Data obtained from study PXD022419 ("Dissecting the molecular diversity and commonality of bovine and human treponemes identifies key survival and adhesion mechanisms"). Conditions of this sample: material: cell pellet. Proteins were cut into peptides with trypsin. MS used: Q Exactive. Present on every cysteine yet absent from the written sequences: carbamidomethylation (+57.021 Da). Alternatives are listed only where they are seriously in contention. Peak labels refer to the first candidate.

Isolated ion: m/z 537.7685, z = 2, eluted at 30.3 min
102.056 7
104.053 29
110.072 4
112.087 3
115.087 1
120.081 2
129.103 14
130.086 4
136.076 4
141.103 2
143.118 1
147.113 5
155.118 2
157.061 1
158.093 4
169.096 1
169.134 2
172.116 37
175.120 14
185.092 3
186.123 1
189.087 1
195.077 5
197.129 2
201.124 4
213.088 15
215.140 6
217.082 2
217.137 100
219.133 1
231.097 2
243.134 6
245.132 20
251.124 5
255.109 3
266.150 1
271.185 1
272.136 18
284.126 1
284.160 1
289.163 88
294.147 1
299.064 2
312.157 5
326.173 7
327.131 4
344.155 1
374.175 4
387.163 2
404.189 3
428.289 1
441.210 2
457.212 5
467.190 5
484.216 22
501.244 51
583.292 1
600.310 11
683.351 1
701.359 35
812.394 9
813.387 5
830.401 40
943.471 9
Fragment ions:
mz,ion
175.120,y1+
289.163,y2+
404.189,y3+
501.244,y4+
251.124,y4++
600.310,y5+
701.359,y6+
830.401,y7+
245.132,b2+
374.175,b3+
158.093,y1-NH3+
272.136,y2-NH3+
387.163,y3-NH3+
484.216,y4-NH3+
683.351,y6-H2O+
812.394,y7-H2O+
457.212,b4-H2O+
217.137,a2+
169.134,internal VP-CO
185.092,internal PD-CO
197.129,internal VP
201.124,internal TV
213.088,internal PD
215.140,internal LE-CO
231.097,internal ET
243.134,internal LE
312.157,internal VPD
327.131,internal PDN
102.056,imm(E)
104.053,imm(M)
112.087,imm(R-NH3)
Possible peptides:
* MLETVPDNR	near certain
PTMs: none
Molecular formula: C44H75N13O16S
Calculated mass: 1073.5175 Da
Precursor mass error: +4.6 ppm
Explained intensity: 80%
Bonds covered: 7 of 8
Measured neutral mass: 1073.522 Da
Order not shown by the fragments: M1-L2